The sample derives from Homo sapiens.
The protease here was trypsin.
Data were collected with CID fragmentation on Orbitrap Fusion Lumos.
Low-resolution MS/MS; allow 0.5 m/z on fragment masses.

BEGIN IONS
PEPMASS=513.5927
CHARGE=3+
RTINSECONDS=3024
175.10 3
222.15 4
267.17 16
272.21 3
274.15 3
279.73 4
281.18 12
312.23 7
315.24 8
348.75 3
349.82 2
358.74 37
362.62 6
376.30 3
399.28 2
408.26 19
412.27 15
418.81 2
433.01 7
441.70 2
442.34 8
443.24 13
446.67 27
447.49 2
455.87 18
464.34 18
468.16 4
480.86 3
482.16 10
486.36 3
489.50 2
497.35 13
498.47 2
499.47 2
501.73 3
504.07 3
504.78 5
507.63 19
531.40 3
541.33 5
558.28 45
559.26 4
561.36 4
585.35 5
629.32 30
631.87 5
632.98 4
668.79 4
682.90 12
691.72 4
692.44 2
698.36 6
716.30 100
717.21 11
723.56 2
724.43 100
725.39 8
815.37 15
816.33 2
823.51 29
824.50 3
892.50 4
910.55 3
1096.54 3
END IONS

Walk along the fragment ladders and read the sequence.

Precursor m/z 513.5927 at 3+ works out to 1537.756 Da neutral mass.

y-ion series, C-terminus onward, starting at 19.018 (water plus a proton):
y1 175.10: +156.08 = R
y2 312.23: +137.13 = H
y3 443.24: +131.01 = M
y4 558.28: +115.04 = D
y5 629.32: +71.04 = A
y6 716.30: +86.98 = S
y7 815.37: +99.07 = V
From the last y ion up to MH+: 723.39 = a gap (could be H + K(+229.16), after taking off the terminal +229.16, in either order)

b fragments, read from the N-terminus, starting with one proton (1.007):
b2 464.34: +463.33 = a gap (could be A + Y, or F + S, or H + P, or M(+15.99) + S, after taking off the terminal +229.16, in either order)
b3 561.36: +97.02 = P
b4 724.43: +163.07 = Y
b5 823.51: +99.08 = V
b6 910.55: +87.04 = S
b? 1096.54: +185.99 = a gap (could be W, or A + D, or E + G, or S + V, in either order)
Difference between MH+ less water and the last b ion: 424.21 = a gap of unknown composition

So far the sequence reads <463.33>PYVSADMHR, with masses in place of the unread parts.

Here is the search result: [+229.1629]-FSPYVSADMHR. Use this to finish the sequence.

- [+229.1629]-FS: calculated 463.263, observed 463.33
The peptide's calculated mass is 1537.755 Da.

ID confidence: 0.99
Assigned peaks: y1 (175.10), y3(2+) (222.15), y4(2+) (279.73), b3(2+) (281.18), y2 (312.23), y5(2+) (315.24), y6(2+) (358.74), y7(2+) (408.26), b5(2+) (412.27), y3 (443.24), b6(2+) (455.87), b2 (464.34), prec-18(3+) (507.63), y4 (558.28), y4 iso1 (559.26), b3 (561.36), y5 (629.32), b10(2+) (682.90), y6-18 (698.36), y6 (716.30), y6 iso1 (717.21), b4 (724.43), b4 iso1 (725.39), y7 (815.37), y7 iso1 (816.33), b5 (823.51), b5 iso1 (824.50), b6-18 (892.50), b6 (910.55), b8 (1096.54)